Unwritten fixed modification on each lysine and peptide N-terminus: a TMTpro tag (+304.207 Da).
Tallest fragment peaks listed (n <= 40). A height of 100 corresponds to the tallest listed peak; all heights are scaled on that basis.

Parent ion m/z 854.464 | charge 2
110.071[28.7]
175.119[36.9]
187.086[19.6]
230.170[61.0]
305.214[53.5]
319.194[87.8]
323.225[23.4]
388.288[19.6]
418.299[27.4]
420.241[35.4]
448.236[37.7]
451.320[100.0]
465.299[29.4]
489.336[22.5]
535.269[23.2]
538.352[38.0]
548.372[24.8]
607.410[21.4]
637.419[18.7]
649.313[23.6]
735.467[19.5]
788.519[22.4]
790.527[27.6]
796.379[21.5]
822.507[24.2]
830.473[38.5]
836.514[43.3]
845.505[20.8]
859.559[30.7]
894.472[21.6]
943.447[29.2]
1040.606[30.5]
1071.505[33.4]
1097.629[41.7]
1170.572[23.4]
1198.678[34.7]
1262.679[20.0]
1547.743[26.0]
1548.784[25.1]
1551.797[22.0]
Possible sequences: {"DDNFFQVSK": "99%"}
Modified residues: only the fixed ones | Bond coverage: 8 of 8 | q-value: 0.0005 | Source protein: Riboflavin kinase (Rfk, Q8CFV9) | Position in protein: 140-148 | Order taken from the database: none
Peak assignments: 451.320 [y1] | 305.214 [cleaved tag] | 538.352 [y2] | 420.241 [b1] | 1071.505 [b6] | 943.447 [b5] | 649.313 [b3] | 1170.572 [b7] | 535.269 [b2] | 796.379 [b4] | 637.419 [y3]

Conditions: Species of origin: Mus musculus. The sample: strain: C57BL/6J; genotype: wild type; mixed in run: ages 6, 15, 24 and 30 months. Peptides were generated by digestion with trypsin. The mass spectrometer used for acquisition was Orbitrap Fusion Lumos.